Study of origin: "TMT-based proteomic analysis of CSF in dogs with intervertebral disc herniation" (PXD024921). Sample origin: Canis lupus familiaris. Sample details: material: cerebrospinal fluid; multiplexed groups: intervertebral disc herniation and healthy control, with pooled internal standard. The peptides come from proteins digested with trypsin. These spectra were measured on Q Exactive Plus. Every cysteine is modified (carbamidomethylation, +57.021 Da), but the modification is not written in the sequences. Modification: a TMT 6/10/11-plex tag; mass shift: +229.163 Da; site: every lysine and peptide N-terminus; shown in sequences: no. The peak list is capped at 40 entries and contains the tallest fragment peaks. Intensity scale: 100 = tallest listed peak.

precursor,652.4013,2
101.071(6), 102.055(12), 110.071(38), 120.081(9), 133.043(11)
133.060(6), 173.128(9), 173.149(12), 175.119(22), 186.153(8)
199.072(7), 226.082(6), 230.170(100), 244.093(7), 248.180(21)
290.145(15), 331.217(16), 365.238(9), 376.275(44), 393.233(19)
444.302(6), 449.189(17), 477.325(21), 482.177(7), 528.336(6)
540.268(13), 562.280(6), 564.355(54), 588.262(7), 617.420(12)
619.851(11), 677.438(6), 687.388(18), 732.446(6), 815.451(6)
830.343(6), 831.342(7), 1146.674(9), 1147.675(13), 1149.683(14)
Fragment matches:
376.275 y1
617.420 y3
732.446 y4
331.217 b1
444.302 b2
687.388 b4
815.451 b5
101.071 imm. Q
230.170 cleaved tag
Proposed peptides:
* TLQDQLK	95%
Formula: C52[13C]8H104N12[15N]2O17 | Monoisotopic mass: 1302.7913 Da | Bond coverage: 6 of 6 | Species: Canis lupus | Observed mass: 1302.788 Da | Order not shown by the fragments: none